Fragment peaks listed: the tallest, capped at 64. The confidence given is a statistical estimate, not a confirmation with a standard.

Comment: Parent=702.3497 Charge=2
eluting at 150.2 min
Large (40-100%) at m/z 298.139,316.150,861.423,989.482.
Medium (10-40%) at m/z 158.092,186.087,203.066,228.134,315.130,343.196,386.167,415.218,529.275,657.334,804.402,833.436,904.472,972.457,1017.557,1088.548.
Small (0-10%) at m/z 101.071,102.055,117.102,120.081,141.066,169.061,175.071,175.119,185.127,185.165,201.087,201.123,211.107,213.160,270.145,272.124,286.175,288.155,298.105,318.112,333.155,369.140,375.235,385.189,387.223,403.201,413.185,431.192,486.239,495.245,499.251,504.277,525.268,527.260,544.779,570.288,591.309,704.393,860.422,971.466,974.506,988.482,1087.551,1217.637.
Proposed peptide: NAEALAELSESLR picked at isotope +1
Conf.: fairly high, 90%
Not ruled out: nothing close
PTMs: none
Elemental formula: C58H99N17O23
Monoisotopic mass: 1401.7100 Da
Matched intensity: 24%
Protein match: Probable E3 ubiquitin-protein ligase IRF2BPL (IRF2BPL, Q9H1B7)
Protein positions: 350-362
Species: Homo sapiens
Observed mass: 1402.685 Da (M+1 peak)
Ions assigned: y_1 +R (175.119) | y_3 +SL (375.235) | y_4 +E (504.277) | y_5 +S (591.309) | y_6 +L (704.393) | y_7 +E (833.436) | y_8 +A (904.472) | y_9 +L (1017.557) | y_11 +EA (1217.637) | b_2 +NA (186.087) | b_3 +E (315.130) | b_4 +A (386.167) | b_5 +L (499.251) | b_6 +A (570.288) | b_2-17 (169.061) | b_3-17 (298.105) | b_4-17 (369.140) | a_2 (158.092) | internal-AEA (272.124) | immonium E (102.055)

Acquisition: The biological material was derived from Homo sapiens. Sample conditions: material: cells; strain: 143B.TK- and its rho0 derivative (mixed); method: SILAC labelling, Q Exactive; silac mix: rho0 cells versus parental 143B.TK- cells. Cleavage enzyme: trypsin. Dissociation method: HCD.